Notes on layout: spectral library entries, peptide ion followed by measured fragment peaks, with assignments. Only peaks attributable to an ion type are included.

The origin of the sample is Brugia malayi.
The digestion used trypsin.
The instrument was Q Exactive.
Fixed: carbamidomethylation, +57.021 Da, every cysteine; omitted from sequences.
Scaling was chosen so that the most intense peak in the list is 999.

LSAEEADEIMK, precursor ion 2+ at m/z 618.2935
102.055 718 Imm-E
104.053 209 Imm-M
129.102 630 y1-H2O
130.086 330 y1-NH3
131.081 608 SA-CO internal
141.066 230 SA-H2O internal
147.113 656 y1
159.076 499 SA internal
173.092 581 AE-CO internal
173.128 999 a2
183.076 134 AE-H2O internal
183.112 973 b2-H2O
187.071 301 AD internal
201.087 643 AE internal
201.123 695 b2
215.139 143 EI-CO internal
241.082 295 EE-H2O internal
243.133 164 EI internal
245.076 559 DE internal
254.149 734 b3-H2O
259.092 245 EE internal
260.142 170 y2-H2O
278.153 971 y2
288.118 240 SAE internal
298.103 265 EAD-H2O internal
312.118 226 AEE-H2O internal
316.113 489 EAD internal
330.128 359 AEE internal
358.160 203 DEI internal
383.191 102 b4-H2O
391.236 341 y3
401.201 177 b4
417.160 177 SAEE internal
429.197 172 ADEI internal
445.155 270 EEAD internal
502.264 106 y4-H2O
520.278 347 y4
635.305 272 y5
706.343 628 y6
817.372 131 y7-H2O
835.384 683 y7
845.352 147 b8
946.414 153 y8-H2O
964.426 631 y8
1035.463 777 y9
1104.480 138 y10-H2O
1122.497 750 y10
Conf.: very strong, 99%